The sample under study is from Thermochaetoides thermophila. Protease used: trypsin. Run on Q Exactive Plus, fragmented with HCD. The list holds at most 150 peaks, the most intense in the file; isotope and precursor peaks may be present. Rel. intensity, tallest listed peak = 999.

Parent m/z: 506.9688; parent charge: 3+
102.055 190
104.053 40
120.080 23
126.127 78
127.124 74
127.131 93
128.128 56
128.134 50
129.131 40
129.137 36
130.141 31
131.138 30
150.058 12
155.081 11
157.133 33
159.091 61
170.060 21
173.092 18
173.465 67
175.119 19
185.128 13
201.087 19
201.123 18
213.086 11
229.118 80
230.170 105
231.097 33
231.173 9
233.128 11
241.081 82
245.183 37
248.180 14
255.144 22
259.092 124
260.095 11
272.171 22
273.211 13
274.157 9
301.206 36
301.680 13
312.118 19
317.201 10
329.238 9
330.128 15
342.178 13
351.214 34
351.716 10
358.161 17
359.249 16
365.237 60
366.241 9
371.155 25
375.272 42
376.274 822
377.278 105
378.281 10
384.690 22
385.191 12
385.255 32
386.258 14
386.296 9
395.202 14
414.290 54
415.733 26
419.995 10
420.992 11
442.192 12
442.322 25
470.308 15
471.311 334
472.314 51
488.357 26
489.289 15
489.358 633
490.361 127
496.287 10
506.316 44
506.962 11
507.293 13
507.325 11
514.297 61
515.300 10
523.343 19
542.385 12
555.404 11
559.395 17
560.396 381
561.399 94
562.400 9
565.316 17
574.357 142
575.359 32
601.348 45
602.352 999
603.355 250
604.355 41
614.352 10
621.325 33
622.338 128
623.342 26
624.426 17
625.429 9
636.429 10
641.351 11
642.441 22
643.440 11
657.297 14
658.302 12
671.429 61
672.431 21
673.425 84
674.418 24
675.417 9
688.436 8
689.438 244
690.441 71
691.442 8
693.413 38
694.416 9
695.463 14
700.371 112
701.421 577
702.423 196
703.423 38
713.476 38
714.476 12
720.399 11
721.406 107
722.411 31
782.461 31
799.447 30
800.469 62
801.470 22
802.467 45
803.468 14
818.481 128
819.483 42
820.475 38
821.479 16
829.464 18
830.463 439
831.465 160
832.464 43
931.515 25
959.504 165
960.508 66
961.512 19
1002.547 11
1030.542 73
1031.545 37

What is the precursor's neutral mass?
1517.885 Da, found by subtracting 1.00728 from the m/z and multiplying the difference by 3.

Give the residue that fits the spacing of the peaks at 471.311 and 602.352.
For a gap of 131.041, the match is methionine (M), with residue mass 131.040.

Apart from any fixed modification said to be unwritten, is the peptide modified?
Yes, the peptide is modified: a TMT 6/10/11-plex tag on the N-terminus and a TMT 6/10/11-plex tag on K10.

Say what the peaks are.
Imm-E (102.055); Imm-M (104.053); reporter ion (126.127); reporter ion (127.124); reporter ion (127.131); reporter ion (128.128); reporter ion (128.134); reporter ion (129.131); reporter ion (129.137); reporter ion (130.141); reporter ion (131.138); int. AL-CO (157.133); int. EA-CO (173.092); int. AL (185.128); int. EA (201.087); int. VE-CO (201.123); int. VE (229.118); whole tag (230.170); int. EE-CO (231.097); whole tag M+1 (231.173); int. EE-H2O (241.081); y2++ (245.183); int. EE (259.092); int. EE M+1 (260.095); a1 (273.211); b1 (301.206); int. EEA-H2O (312.118); int. EEA (330.128); int. VEE (358.161); y1-NH3 (359.249); y1 (376.274); y1 M+1 (377.278); y1 M+2 (378.281); a2 (386.296); b2 (414.290); b3 (471.311); b3 M+1 (472.314); y2 (489.358); y2 M+1 (490.361); y3-H2O (542.385); y3 (560.396); y3 M+1 (561.399); y3 M+2 (562.400); a4 (574.357); a4 M+1 (575.359); b4 (602.352); b4 M+1 (603.355); b4 M+2 (604.355); y4-H2O (671.429); y4-H2O M+1 (672.431); a5 (673.425); y4 (689.438); y4 M+1 (690.441); y4 M+2 (691.442); b5 (701.421); b5 M+1 (702.423); b5 M+2 (703.423); y5-H2O (800.469); y5-H2O M+1 (801.470); a6 (802.467); a6 M+1 (803.468); y5 (818.481); y5 M+1 (819.483); b6 (830.463); b6 M+1 (831.465); b6 M+2 (832.464); a7 (931.515); b7 (959.504); b7 M+1 (960.508); b7 M+2 (961.512); a8 (1002.547); b8 (1030.542); b8 M+1 (1031.545)

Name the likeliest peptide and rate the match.
[TMT6plex]-ALGMVEEALK[TMT6plex], very high

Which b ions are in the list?
b1, b2, b3, b4, b5, b6, b7 and b8.

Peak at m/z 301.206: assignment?
The identity of the m/z 301.206 peak is b1: the first residue (A), charge 1+.